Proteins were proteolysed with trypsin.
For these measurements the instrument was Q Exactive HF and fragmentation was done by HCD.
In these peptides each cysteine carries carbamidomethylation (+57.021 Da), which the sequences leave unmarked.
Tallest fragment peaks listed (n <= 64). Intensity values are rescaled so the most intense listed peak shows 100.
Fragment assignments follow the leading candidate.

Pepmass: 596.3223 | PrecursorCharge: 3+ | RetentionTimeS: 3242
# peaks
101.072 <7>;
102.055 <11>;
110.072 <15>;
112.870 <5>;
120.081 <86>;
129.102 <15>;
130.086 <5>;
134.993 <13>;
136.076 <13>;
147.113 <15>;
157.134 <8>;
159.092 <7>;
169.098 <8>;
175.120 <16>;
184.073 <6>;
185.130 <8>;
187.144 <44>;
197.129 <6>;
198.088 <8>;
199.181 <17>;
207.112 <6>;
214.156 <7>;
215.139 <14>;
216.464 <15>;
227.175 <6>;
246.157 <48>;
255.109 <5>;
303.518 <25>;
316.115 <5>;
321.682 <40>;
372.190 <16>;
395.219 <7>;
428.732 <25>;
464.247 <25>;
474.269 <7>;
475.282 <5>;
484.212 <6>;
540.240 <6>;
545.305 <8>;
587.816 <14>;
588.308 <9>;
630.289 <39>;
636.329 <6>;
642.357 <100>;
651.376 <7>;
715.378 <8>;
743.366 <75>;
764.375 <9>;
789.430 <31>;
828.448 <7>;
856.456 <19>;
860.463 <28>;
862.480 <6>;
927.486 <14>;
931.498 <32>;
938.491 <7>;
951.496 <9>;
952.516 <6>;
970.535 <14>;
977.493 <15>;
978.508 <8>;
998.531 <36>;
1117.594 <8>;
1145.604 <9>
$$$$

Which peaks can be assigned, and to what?
102.06: Imm-E
120.08: Imm-F
157.13: int IA-CO
169.10: int PA
175.12: y1
185.13: int IA
199.18: int LI-CO
227.18: int LI
246.16: y2
321.68: y6 2+
372.19: b7 2+
395.22: y7 2+
428.73: b8 2+
464.25: b9 2+
474.27: y4
484.21: b5-NH3
545.31: y5
630.29: b6
642.36: y6
715.38: a7
743.37: b7
789.43: y7
856.46: b8
860.46: y8
927.49: b9
931.50: y9
970.54: a10
998.53: b10
1145.60: b11

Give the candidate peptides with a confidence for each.
RGASEELIAAFPAIDAR
Estimated confidence: 0.99

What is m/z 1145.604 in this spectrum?
That peak, m/z 1145.604, is b11: the first 11 residues (RGASEELIAAF), charge 1+.

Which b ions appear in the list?
b6, b7, b8, b9, b10 and b11.

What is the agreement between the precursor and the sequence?
Referenced to the computed m/z of 596.3197, the error is +4.3 ppm.